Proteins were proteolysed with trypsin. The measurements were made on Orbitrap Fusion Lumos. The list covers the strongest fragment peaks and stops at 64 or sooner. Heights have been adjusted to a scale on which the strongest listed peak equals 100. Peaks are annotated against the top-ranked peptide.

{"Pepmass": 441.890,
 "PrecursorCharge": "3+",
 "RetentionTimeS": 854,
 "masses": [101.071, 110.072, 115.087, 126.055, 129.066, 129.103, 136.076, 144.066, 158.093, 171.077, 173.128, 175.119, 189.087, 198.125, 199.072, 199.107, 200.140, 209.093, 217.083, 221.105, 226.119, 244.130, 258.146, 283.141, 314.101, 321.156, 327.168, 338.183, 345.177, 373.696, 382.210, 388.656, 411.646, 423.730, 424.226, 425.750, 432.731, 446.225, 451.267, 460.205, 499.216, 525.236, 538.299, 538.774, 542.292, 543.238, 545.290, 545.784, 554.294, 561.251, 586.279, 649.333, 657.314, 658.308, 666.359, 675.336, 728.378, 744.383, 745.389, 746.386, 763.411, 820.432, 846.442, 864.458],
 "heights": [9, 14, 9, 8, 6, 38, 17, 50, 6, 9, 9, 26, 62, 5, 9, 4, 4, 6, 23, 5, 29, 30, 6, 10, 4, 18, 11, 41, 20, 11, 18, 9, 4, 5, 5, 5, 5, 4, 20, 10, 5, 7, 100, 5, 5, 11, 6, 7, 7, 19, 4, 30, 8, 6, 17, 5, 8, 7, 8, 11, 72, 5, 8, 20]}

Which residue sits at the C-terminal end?
Arginine (R)

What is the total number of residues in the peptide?
11 residues.

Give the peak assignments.
538.30	y4
763.41	y6
189.09	a2
338.18	y2
244.13	int DK
649.33	y5-NH3
226.12	int PQ
175.12	y1
217.08	b2
451.27	y3
864.46	y7
345.18	int TDK
561.25	b5
382.21	y6++
321.16	y2-NH3
136.08	imm(Y)
666.36	y5
373.70	y6-NH3++
543.24	b5-H2O
746.39	y6-NH3
327.17	int TPQ
460.21	b4
199.07	b2-H2O
101.07	imm(Q)
846.44	y7-H2O
554.29	y9++
545.78	y9-NH3++
658.31	b6
545.29	y9-H2O++
158.09	y1-NH3
198.13	int PQ-CO
432.73	y7++
423.73	y7-H2O++
446.23	int TDKT
199.11	int TP
314.10	b3-H2O

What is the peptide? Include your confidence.
DTDKTPQSIYR, probability 0.99

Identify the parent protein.
Cilia- and flagella-associated protein 107 (CFAP107, Q8N1D5), residues 41 to 51.

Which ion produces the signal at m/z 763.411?
At m/z 763.411: y6, corresponding to the last 6 residues (PQSIYR), charge 1+.

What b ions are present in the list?
b2, b4, b5 and b6.